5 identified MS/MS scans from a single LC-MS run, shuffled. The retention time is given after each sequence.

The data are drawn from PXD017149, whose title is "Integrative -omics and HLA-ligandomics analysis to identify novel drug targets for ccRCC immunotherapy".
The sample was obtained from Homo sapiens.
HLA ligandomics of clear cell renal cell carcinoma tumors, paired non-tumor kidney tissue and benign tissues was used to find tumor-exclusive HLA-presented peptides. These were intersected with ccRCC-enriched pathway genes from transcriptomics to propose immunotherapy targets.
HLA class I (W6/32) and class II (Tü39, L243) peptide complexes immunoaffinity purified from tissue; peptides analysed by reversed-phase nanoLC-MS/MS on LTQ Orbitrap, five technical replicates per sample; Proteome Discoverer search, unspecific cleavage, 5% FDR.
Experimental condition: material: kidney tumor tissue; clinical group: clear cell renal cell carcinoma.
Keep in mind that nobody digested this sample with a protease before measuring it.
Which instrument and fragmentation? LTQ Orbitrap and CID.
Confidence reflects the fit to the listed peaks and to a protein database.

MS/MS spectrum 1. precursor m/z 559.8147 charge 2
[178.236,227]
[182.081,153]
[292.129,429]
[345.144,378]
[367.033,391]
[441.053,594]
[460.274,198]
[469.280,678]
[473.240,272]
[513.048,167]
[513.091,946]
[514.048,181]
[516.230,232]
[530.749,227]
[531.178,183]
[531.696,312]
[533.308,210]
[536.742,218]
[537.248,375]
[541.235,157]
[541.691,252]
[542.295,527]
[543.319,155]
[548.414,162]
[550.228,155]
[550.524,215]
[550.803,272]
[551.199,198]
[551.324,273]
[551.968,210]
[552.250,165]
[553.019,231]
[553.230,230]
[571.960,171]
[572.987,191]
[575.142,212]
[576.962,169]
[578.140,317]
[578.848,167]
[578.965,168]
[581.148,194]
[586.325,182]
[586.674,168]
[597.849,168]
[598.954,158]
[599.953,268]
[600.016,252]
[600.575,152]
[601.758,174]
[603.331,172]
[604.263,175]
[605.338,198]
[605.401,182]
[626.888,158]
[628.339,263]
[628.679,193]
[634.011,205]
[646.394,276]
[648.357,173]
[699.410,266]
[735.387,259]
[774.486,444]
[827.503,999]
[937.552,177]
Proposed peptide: YQKLLKYY
Est. probability: 0.99
Peaks accounted for: y1 at 182.081, b2 at 292.129, y2 at 345.144, b7-H2O^2+ at 460.274, b7^2+ at 469.280, y3 at 473.240, b4 at 533.308, y4 at 586.325, b5 at 646.394, y5 at 699.410, b6 at 774.486, y6 at 827.503, b7 at 937.552
Recorded at 45.4 min

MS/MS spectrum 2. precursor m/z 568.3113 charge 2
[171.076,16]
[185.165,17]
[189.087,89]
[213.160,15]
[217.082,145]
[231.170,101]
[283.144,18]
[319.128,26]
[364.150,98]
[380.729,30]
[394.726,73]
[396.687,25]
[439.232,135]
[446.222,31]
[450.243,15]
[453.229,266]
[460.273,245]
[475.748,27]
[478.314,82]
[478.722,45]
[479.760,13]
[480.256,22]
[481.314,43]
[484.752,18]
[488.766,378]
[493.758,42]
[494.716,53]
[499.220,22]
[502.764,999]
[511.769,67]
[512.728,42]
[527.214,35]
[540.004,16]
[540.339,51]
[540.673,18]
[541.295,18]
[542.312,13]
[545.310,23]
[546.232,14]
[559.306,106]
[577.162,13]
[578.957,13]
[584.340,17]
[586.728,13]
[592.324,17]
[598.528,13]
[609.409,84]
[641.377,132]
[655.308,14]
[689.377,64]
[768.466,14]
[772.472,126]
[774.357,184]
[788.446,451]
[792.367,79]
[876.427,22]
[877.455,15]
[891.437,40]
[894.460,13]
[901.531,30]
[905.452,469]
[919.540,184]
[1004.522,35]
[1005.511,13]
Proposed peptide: SEFYKHIVL
Est. probability: 0.99
Peaks accounted for: a2 at 189.087, y2-H2O at 213.160, b2 at 217.082, y2 at 231.170, b3 at 364.150, b6^2+ at 396.687, int FYK at 439.232, b7^2+ at 453.229, y7^2+ at 460.273, int KHIV at 478.314, y4 at 481.314, b8-H2O^2+ at 493.758, a4 at 499.220, b8^2+ at 502.764, b4 at 527.214, int YKHI at 542.312, precursor-H2O^2+ at 559.306, y5 at 609.409, b5 at 655.308, y6 at 772.472, b6-H2O at 774.357, b6 at 792.367, a7 at 877.455, b7 at 905.452, y7 at 919.540, b8 at 1004.522
Recorded at 55.2 min

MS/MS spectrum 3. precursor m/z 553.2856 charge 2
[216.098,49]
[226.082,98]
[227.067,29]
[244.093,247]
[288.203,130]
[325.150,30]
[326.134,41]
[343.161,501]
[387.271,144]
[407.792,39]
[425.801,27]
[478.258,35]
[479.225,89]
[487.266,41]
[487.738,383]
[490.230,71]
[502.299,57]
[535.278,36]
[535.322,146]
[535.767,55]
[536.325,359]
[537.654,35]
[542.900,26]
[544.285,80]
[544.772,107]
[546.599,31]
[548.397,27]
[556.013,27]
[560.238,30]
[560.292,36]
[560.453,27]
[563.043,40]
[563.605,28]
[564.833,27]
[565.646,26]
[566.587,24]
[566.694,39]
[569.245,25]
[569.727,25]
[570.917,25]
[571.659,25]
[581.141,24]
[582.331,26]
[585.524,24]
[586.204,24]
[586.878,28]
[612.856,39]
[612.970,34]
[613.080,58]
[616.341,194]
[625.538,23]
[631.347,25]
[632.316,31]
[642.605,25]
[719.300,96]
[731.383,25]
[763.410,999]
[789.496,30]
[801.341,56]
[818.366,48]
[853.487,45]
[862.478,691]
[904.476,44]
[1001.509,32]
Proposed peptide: NEVFNDVRL
Est. probability: 0.99
Peaks accounted for: a2 at 216.098, b2-H2O at 226.082, b2-NH3 at 227.067, b2 at 244.093, y2 at 288.203, b3-H2O at 325.150, b3-NH3 at 326.134, b3 at 343.161, y3 at 387.271, b8-NH3^2+ at 479.225, b8^2+ at 487.738, b4 at 490.230, y4 at 502.299, precursor-H2O^2+ at 544.285, precursor-NH3^2+ at 544.772, y5 at 616.341, b6 at 719.300, y6 at 763.410, b7-NH3 at 801.341, b7 at 818.366, y7 at 862.478
Recorded at 61.5 min

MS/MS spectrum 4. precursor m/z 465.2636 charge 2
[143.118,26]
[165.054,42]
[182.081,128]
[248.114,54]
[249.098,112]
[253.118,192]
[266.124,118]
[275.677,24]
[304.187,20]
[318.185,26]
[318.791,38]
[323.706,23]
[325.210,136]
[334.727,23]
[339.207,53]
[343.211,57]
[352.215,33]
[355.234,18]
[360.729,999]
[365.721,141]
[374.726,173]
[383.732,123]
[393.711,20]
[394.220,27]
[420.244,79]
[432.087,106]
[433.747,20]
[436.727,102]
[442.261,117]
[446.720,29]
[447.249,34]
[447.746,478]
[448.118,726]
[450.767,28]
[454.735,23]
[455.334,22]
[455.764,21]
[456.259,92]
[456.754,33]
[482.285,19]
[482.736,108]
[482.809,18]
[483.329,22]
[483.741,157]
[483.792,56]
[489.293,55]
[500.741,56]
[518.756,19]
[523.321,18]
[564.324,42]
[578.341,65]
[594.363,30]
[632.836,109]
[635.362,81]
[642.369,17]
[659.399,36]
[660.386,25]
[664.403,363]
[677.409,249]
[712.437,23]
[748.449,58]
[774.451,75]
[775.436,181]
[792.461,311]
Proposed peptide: HQKLGIAY
Est. probability: 0.99
Peaks accounted for: y1 at 182.081, b2-H2O at 248.114, b2-NH3 at 249.098, y2 at 253.118, b2 at 266.124, b6^2+ at 339.207, int LGIA at 355.234, b7-H2O^2+ at 365.721, b7^2+ at 374.726, b3 at 394.220, precursor-H2O^2+ at 456.259, precursor-NH3^2+ at 456.754, b4-H2O at 489.293, b5 at 564.324, b6-H2O at 659.399, b6-NH3 at 660.386, y6 at 664.403, b6 at 677.409, b7 at 748.449, y7-NH3 at 775.436, y7 at 792.461
Recorded at 37.9 min

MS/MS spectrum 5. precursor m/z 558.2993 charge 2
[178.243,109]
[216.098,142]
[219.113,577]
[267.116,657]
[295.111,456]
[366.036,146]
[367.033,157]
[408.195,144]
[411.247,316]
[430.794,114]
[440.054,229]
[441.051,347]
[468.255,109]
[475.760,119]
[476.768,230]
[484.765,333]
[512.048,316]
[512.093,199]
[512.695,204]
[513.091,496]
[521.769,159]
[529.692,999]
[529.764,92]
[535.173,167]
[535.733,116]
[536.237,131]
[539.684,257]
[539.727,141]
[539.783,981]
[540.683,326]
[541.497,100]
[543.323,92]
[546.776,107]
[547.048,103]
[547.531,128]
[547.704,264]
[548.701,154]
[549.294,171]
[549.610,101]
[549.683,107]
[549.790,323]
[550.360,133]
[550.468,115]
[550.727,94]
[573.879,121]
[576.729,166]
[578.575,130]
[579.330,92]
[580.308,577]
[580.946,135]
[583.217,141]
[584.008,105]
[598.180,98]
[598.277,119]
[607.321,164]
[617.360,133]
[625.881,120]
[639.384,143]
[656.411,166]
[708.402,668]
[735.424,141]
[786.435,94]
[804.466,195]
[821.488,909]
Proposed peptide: YMIKAKSQF
Est. probability: 0.99
Peaks accounted for: a2 at 267.116, b2 at 295.111, b3 at 408.195, y7^2+ at 411.247, y8-NH3^2+ at 468.255, b8^2+ at 475.760, y8^2+ at 476.768, precursor-H2O^2+ at 549.294, precursor-NH3^2+ at 549.790, a5 at 579.330, y5 at 580.308, b5 at 607.321, y6 at 708.402, b6 at 735.424, y7-NH3 at 804.466, y7 at 821.488
Recorded at 39.5 min